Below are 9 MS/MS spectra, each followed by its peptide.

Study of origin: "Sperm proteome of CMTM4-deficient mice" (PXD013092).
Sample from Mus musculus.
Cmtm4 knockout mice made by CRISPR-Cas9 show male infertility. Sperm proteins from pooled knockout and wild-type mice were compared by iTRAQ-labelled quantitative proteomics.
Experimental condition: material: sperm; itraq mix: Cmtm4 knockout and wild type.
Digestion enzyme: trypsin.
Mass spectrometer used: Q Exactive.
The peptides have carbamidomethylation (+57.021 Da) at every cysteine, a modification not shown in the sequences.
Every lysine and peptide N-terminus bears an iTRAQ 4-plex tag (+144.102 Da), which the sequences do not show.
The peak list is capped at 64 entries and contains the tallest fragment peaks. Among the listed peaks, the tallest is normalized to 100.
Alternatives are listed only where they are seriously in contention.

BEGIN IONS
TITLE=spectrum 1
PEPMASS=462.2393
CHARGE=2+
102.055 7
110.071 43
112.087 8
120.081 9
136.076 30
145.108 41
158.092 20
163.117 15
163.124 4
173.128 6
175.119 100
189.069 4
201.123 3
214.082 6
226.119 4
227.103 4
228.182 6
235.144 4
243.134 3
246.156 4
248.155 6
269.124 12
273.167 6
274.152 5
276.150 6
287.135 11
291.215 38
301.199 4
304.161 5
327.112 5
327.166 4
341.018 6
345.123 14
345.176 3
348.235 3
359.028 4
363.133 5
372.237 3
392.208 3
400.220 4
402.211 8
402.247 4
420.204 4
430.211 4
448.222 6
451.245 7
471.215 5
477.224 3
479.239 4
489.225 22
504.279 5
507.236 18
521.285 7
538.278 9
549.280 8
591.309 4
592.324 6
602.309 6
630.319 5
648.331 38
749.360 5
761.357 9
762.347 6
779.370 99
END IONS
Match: MGSSIER
Reliability: near certain, 98%
Runners-up: none
Explained intensity: 43% | Order taken from the database: none
Peak assignments: {"175.119": "y1+", "304.161": "y2+", "504.279": "y4+", "591.309": "y5+", "648.331": "y6+", "276.150": "b1+", "420.204": "b3+", "507.236": "b4+", "749.360": "b6+", "158.092": "y1-NH3+", "287.135": "y2-NH3+", "400.220": "y3-NH3+", "630.319": "y6-H2O+", "489.225": "b4-H2O+", "602.309": "b5-H2O+", "248.155": "a1+", "392.208": "a3+", "479.239": "a4+", "345.176": "int GSSI", "102.055": "immonium E", "112.087": "immonium R-NH3", "145.108": "whole tag"}

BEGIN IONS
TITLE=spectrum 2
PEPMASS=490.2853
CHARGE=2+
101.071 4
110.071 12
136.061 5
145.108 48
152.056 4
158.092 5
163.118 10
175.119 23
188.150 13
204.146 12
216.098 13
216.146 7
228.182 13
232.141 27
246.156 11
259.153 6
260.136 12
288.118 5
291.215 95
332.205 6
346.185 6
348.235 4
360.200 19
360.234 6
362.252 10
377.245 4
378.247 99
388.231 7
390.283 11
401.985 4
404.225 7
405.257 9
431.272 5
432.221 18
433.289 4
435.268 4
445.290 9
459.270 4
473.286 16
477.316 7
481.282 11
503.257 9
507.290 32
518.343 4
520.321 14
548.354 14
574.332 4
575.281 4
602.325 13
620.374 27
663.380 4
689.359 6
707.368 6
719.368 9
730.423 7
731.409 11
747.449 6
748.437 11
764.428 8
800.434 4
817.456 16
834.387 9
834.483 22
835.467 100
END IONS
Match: ATDAVSK
Reliability: near certain, 99%
Runners-up: none
Explained intensity: 40% | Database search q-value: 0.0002 | Protein match: Sorting nexin-1 (Snx1, Q9WV80) | Order taken from the database: none
Peak assignments: {"291.215": "y1+", "378.247": "y2+", "477.316": "y3+", "548.354": "y4+", "663.380": "y5+", "764.428": "y6+", "216.146": "b1+", "432.221": "b3+", "503.257": "b4+", "602.325": "b5+", "689.359": "b6+", "360.234": "y2-H2O+", "188.150": "a1+", "404.225": "a3+", "574.332": "a5+", "481.282": "prec-H2O++", "288.118": "int TDA", "145.108": "whole tag"}

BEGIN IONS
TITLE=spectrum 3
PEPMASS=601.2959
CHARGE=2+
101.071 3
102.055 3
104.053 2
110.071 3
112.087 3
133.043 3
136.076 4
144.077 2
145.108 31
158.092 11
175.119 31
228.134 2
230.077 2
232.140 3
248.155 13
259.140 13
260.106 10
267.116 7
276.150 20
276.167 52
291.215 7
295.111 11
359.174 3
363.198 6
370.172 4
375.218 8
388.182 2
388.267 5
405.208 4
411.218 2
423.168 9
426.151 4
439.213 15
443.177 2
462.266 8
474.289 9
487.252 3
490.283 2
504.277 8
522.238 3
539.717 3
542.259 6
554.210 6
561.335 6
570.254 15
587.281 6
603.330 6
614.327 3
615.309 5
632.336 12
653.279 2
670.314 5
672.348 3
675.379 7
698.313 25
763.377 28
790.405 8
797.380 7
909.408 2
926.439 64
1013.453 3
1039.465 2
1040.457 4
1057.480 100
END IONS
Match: MYMQVETR
Reliability: near certain, 99%
Runners-up: none
Explained intensity: 56% | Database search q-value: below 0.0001 | Protein match: Cytochrome b-245 chaperone 1 (Cybc1, Q3TYS2) | Order taken from the database: none
Peak assignments: {"175.119": "y1+", "276.167": "y2+", "405.208": "y3+", "504.277": "y4+", "632.336": "y5+", "763.377": "y6+", "276.150": "b1+", "439.213": "b2+", "570.254": "b3+", "698.313": "b4+", "797.380": "b5+", "158.092": "y1-NH3+", "259.140": "y2-NH3+", "388.182": "y3-NH3+", "487.252": "y4-NH3+", "614.327": "y5-H2O+", "615.309": "y5-NH3+", "248.155": "a1+", "411.218": "a2+", "542.259": "a3+", "670.314": "a4+", "228.134": "int QV", "260.106": "int MQ", "267.116": "int YM-CO", "295.111": "int YM", "359.174": "int MQV", "423.168": "int YMQ", "522.238": "int YMQV", "101.071": "immonium Q", "102.055": "immonium E", "104.053": "immonium M", "112.087": "immonium R-NH3", "136.076": "immonium Y", "145.108": "whole tag"}

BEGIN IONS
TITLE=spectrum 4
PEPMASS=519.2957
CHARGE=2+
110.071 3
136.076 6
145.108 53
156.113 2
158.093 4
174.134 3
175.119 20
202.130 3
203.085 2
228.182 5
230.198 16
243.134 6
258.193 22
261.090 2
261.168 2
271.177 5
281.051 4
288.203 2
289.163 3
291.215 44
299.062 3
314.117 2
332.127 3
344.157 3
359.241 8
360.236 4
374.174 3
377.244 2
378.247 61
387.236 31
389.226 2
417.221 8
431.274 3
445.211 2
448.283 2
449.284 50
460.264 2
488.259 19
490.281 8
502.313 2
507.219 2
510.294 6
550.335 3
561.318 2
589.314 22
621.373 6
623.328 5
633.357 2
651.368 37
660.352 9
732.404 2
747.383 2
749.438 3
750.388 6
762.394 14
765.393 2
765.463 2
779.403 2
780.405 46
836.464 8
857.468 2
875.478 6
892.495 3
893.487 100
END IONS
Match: GSQAYVLR
Reliability: very likely, 90%
Runners-up: none
Explained intensity: 23% | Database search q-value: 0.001 | Order taken from the database: Y5-V6
Peak assignments: {"175.119": "y1+", "288.203": "y2+", "550.335": "y4+", "621.373": "y5+", "749.438": "y6+", "836.464": "y7+", "202.130": "b1+", "289.163": "b2+", "417.221": "b3+", "488.259": "b4+", "750.388": "b6+", "158.093": "y1-NH3+", "271.177": "y2-NH3+", "732.404": "y6-NH3+", "174.134": "a1+", "261.168": "a2+", "389.226": "a3+", "460.264": "a4+", "510.294": "prec-H2O++", "136.076": "immonium Y", "145.108": "whole tag"}

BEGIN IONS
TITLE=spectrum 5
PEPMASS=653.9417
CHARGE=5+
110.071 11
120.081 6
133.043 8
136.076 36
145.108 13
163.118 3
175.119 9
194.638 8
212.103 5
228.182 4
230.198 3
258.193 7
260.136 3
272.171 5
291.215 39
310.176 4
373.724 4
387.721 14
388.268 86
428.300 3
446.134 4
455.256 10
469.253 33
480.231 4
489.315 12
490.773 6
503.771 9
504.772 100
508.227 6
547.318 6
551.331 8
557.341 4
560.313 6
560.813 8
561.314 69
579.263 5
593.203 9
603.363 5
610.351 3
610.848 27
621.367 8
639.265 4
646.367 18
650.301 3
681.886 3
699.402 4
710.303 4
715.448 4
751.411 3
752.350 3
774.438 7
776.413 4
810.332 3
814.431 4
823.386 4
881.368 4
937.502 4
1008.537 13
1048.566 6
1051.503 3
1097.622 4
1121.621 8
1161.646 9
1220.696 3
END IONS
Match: KDGGQYALVAACAAGGQGHAMIVEAYPK
Reliability: very likely, 90%
Runners-up: none
Explained intensity: 67% | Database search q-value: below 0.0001 | Protein match: Trifunctional enzyme subunit beta, mitochondrial (Hadhb, Q99JY0) | Order taken from the database: K1-Q5, C12-V23, E24-A25
Peak assignments: {"291.215": "y1+", "388.268": "y2+", "194.638": "y2++", "551.331": "y3+", "751.411": "y5+", "774.438": "b5+", "387.721": "b5++", "937.502": "b6+", "469.253": "b6++", "1008.537": "b7+", "504.772": "b7++", "1121.621": "b8+", "561.314": "b8++", "1220.696": "b9+", "610.848": "b9++", "681.886": "b11++", "110.071": "immonium H", "133.043": "immonium C(cam)", "136.076": "immonium Y", "145.108": "whole tag"}

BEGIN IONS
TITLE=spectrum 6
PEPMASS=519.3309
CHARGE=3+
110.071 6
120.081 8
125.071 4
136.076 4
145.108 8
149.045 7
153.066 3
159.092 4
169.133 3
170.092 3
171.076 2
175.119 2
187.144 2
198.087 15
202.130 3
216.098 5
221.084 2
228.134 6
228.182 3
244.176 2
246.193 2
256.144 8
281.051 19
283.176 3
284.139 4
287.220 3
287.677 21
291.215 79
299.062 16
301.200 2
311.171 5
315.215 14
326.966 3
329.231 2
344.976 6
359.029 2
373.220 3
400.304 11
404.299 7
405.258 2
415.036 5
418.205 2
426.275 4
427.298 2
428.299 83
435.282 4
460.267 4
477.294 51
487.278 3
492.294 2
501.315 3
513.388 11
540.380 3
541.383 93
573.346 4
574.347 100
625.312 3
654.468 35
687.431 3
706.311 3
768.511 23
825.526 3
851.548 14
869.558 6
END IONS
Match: GLLIINTLPWK
Reliability: near certain, 99%
Runners-up: none
Explained intensity: 79% | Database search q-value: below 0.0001 | Protein match: Alpha-mannosidase 2C1 (Man2c1, Q91W89) | Order taken from the database: none
Peak assignments: {"291.215": "y1+", "477.294": "y2+", "574.347": "y3+", "287.677": "y3++", "687.431": "y4+", "202.130": "b1+", "315.215": "b2+", "428.299": "b3+", "541.383": "b4+", "654.468": "b5+", "768.511": "b6+", "869.558": "b7+", "460.267": "y2-NH3+", "851.548": "b7-H2O+", "287.220": "a2+", "400.304": "a3+", "513.388": "a4+", "198.087": "int NT-H2O", "216.098": "int NT", "228.134": "int IN", "256.144": "int PW-CO", "284.139": "int PW", "159.092": "immonium W", "145.108": "whole tag"}

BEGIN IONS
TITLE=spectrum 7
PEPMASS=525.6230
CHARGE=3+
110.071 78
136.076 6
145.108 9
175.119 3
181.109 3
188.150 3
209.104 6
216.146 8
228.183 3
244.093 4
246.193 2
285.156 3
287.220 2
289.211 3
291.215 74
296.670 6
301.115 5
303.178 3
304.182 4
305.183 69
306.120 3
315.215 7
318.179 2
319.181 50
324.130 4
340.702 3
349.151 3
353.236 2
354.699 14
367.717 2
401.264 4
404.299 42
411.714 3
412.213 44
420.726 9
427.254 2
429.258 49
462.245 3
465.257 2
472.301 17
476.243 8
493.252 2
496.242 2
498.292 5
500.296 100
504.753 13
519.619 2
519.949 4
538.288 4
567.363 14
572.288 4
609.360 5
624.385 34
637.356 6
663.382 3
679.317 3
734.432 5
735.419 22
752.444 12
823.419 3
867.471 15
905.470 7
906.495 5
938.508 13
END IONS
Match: AVNAHADQGYIK
Reliability: near certain, 99%
Runners-up: none
Explained intensity: 82% | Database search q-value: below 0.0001 | Protein match: Nipsnap homolog 3A (Nipsnap3a, B1AWZ3) | Order taken from the database: none
Peak assignments: {"291.215": "y1+", "404.299": "y2+", "567.363": "y3+", "624.385": "y4+", "752.444": "y5+", "867.471": "y6+", "938.508": "y7+", "538.288": "y8++", "216.146": "b1+", "315.215": "b2+", "429.258": "b3+", "500.296": "b4+", "637.356": "b5+", "319.181": "b5++", "354.699": "b6++", "823.419": "b7+", "412.213": "b7++", "476.243": "b8++", "504.753": "b9++", "304.182": "y4-NH3++", "735.419": "y5-NH3+", "496.242": "b9-NH3++", "188.150": "a1+", "287.220": "a2+", "401.264": "a3+", "472.301": "a4+", "609.360": "a5+", "519.619": "prec-H2O+++", "519.949": "prec-NH3+++", "181.109": "int AH-CO", "209.104": "int AH", "244.093": "int DQ", "285.156": "int VNA", "301.115": "int DQG", "324.130": "int HAD", "349.151": "int QGY", "110.071": "immonium H", "136.076": "immonium Y", "145.108": "whole tag"}

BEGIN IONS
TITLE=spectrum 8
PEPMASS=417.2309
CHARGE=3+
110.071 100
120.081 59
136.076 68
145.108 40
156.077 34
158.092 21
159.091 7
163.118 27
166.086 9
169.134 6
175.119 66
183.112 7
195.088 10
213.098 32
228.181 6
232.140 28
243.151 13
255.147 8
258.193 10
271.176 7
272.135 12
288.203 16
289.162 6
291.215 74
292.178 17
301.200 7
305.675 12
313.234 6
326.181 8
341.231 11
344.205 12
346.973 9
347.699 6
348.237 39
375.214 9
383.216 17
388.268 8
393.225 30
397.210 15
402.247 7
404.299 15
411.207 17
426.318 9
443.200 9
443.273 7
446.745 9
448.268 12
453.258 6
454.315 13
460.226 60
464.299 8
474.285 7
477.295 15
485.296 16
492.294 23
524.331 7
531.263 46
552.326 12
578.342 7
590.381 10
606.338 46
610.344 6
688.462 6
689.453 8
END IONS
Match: FTVNIAGNNR
Reliability: near certain, 99%
Runners-up: none
Explained intensity: 37% | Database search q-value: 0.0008 | Protein match: Leucine-rich repeat-containing protein 34 (Lrrc34, Q9DAM1) | Order taken from the database: G7-N8
Peak assignments: {"175.119": "y1+", "289.162": "y2+", "460.226": "y4+", "531.263": "y5+", "292.178": "b1+", "393.225": "b2+", "492.294": "b3+", "606.338": "b4+", "158.092": "y1-NH3+", "272.135": "y2-NH3+", "443.200": "y4-NH3+", "375.214": "b2-H2O+", "474.285": "b3-H2O+", "464.299": "a3+", "578.342": "a4+", "120.081": "immonium F", "145.108": "whole tag"}

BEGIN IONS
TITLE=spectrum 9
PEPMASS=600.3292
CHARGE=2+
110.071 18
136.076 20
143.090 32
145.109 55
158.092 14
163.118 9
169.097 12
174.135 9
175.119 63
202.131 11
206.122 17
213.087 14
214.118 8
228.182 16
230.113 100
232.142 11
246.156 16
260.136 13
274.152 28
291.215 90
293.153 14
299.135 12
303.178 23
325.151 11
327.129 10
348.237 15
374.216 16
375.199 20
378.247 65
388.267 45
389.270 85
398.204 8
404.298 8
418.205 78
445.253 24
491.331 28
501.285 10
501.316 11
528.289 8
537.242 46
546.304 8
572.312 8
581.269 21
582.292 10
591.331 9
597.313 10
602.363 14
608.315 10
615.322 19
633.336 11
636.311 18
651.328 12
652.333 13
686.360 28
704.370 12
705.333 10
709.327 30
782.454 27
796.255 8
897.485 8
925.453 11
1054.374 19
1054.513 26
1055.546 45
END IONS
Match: GTDYQLSK
Reliability: near certain, 99%
Runners-up: none
Explained intensity: 32% | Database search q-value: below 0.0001 | Protein match: Tyrosine--tRNA ligase, cytoplasmic (Yars1, Q91WQ3) | Order taken from the database: none
Peak assignments: {"291.215": "y1+", "378.247": "y2+", "491.331": "y3+", "782.454": "y5+", "897.485": "y6+", "202.131": "b1+", "303.178": "b2+", "418.205": "b3+", "581.269": "b4+", "709.327": "b5+", "602.363": "y4-NH3+", "174.135": "a1+", "136.076": "immonium Y", "145.109": "whole tag"}